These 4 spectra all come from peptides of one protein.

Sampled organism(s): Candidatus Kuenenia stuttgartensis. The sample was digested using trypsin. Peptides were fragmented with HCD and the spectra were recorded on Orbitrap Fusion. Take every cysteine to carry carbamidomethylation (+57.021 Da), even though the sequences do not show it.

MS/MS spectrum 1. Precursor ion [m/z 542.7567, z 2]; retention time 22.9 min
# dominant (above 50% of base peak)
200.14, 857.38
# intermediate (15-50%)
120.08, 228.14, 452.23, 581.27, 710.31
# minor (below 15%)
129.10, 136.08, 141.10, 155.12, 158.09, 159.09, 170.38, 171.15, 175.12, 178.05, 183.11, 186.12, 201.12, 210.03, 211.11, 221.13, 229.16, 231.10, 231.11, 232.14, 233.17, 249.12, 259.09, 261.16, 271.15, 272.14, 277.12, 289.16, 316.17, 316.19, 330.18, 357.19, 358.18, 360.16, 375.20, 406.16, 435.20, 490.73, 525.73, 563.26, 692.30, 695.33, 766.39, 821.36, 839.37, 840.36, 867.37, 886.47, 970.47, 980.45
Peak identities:
* 175.12 = y1
* 232.14 = y2
* 289.16 = y3
* 452.23 = y4
* 581.27 = y5
* 710.31 = y6
* 857.38 = y7
* 970.47 = y8
* 228.14 = b2
* 375.20 = b3
* 158.09 = y1-NH3
* 272.14 = y3-NH3
* 435.20 = y4-NH3
* 563.26 = y5-H2O
* 692.30 = y6-H2O
* 839.37 = y7-H2O
* 840.36 = y7-NH3
* 211.11 = b2-NH3
* 357.19 = b3-H2O
* 358.18 = b3-NH3
* 200.14 = a2
* 231.10 = internal EE-CO
* 233.17 = internal LF-CO
* 249.12 = internal FE-CO
* 259.09 = internal EE
* 261.16 = internal LF
* 277.12 = internal FE
* 406.16 = internal FEE
* 120.08 = imm F
* 136.08 = imm Y
Likeliest peptide: NLFEEYGGR (near certain, 99%)

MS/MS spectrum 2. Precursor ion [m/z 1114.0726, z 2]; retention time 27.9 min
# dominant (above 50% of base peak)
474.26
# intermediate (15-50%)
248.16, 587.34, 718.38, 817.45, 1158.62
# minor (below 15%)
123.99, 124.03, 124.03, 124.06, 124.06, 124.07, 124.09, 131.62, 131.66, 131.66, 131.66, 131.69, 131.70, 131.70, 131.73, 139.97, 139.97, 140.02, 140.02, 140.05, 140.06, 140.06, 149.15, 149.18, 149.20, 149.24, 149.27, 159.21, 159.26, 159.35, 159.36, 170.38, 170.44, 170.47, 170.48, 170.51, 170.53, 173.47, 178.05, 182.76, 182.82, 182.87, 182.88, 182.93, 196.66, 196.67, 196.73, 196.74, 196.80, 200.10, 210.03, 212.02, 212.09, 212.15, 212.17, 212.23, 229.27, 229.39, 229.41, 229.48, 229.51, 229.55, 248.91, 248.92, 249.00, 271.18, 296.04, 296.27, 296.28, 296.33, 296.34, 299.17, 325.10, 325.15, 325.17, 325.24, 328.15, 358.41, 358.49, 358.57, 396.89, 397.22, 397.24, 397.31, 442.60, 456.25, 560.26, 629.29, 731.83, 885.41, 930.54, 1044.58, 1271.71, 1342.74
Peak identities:
* 248.16 = y2
* 474.26 = y4
* 587.34 = y5
* 718.38 = y6
* 817.45 = y7
* 930.54 = y8
* 1044.58 = y9
* 1158.62 = y10
* 1271.71 = y11
* 1342.74 = y12
* 200.10 = b3
* 299.17 = b4
* 629.29 = b7
* 885.41 = b9
* 456.25 = y4-H2O
* 271.18 = a4
* 328.15 = internal PET
Likeliest peptide: AAGVNTDQQALNNIVMLPETK (near certain, 99%)

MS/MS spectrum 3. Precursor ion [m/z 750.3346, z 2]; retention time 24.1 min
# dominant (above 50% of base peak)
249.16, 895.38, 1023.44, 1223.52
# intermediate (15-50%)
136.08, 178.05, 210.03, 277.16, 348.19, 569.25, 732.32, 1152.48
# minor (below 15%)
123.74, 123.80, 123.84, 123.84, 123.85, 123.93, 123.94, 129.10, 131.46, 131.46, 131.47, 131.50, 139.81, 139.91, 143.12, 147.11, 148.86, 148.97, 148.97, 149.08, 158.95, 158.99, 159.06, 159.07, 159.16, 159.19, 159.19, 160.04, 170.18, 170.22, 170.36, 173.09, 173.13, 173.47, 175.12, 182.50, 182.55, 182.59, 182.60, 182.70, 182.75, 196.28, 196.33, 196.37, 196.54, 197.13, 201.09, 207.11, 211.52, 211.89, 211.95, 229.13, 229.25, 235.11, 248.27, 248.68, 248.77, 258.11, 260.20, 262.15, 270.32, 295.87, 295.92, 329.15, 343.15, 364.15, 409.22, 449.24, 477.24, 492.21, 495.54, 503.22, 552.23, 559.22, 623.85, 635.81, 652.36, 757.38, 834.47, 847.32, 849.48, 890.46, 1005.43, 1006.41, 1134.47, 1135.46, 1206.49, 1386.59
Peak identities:
* 175.12 = y1
* 262.15 = y2
* 409.22 = y3
* 569.25 = y4
* 732.32 = y5
* 895.38 = y6
* 1023.44 = y7
* 1152.48 = y8
* 1223.52 = y9
* 1386.59 = y10
* 277.16 = b2
* 348.19 = b3
* 477.24 = b4
* 552.23 = y4-NH3
* 1005.43 = y7-H2O
* 1006.41 = y7-NH3
* 503.22 = y7-H2O(2+)
* 1134.47 = y8-H2O
* 1135.46 = y8-NH3
* 1206.49 = y9-NH3
* 249.16 = a2
* 449.24 = a4
* 173.09 = internal AE-CO
* 201.09 = internal AE
* 207.11 = internal YA-CO
* 235.11 = internal YA
* 258.11 = internal EQ
* 329.15 = internal AEQ
* 364.15 = internal YAE
* 492.21 = internal YAEQ
* 136.08 = imm Y
Likeliest peptide: LYAEQYYCFSR (near certain, 99%)

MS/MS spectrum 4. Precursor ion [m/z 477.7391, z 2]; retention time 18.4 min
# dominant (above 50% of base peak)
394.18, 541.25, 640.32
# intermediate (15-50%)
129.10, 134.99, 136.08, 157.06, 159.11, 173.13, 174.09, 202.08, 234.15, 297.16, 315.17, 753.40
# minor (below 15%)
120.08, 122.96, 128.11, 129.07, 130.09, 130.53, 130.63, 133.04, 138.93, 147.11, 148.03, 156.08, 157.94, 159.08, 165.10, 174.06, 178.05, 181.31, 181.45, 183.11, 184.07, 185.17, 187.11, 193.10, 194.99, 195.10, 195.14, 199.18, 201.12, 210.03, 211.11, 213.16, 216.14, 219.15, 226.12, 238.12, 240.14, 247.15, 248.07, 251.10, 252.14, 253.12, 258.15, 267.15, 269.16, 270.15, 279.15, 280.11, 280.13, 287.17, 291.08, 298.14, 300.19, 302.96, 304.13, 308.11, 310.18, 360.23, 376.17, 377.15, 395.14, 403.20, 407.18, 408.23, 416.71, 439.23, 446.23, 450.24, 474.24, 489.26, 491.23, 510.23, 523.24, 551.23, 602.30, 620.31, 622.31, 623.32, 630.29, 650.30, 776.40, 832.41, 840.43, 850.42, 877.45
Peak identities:
* 147.11 = y1
* 234.15 = y2
* 394.18 = y3
* 541.25 = y4
* 640.32 = y5
* 753.40 = y6
* 840.43 = y7
* 202.08 = b2
* 315.17 = b3
* 129.10 = y1-H2O
* 130.09 = y1-NH3
* 216.14 = y2-H2O
* 376.17 = y3-H2O
* 377.15 = y3-NH3
* 523.24 = y4-H2O
* 622.31 = y5-H2O
* 184.07 = b2-H2O
* 297.16 = b3-H2O
* 298.14 = b3-NH3
* 174.09 = a2
* 287.17 = a3
* 173.13 = internal SL-CO
* 183.11 = internal SL-H2O
* 185.17 = internal LV-CO
* 201.12 = internal SL
* 213.16 = internal LV
* 219.15 = internal VF-CO
* 247.15 = internal VF
* 248.07 = internal CS
* 280.11 = internal FC-CO
* 300.19 = internal SLV
* 308.11 = internal FC
* 360.23 = internal LVF
* 395.14 = internal FCS
* 407.18 = internal VFC
* 120.08 = imm F
* 133.04 = imm C(cam)
Likeliest peptide: NSLVFCSK (near certain, 99%)

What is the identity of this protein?
Putative PQQ biosynthesis protein C (pqqC, Q1PYI1, Kuenenia stuttgartiensis).

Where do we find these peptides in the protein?
LYAEQYYCFSR (42-52), NLFEEYGGR (77-85), AAGVNTDQQALNNIVMLPETK (108-128), NSLVFCSK (197-204).

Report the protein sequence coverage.
Of 236 residues, they cover 49 (21%).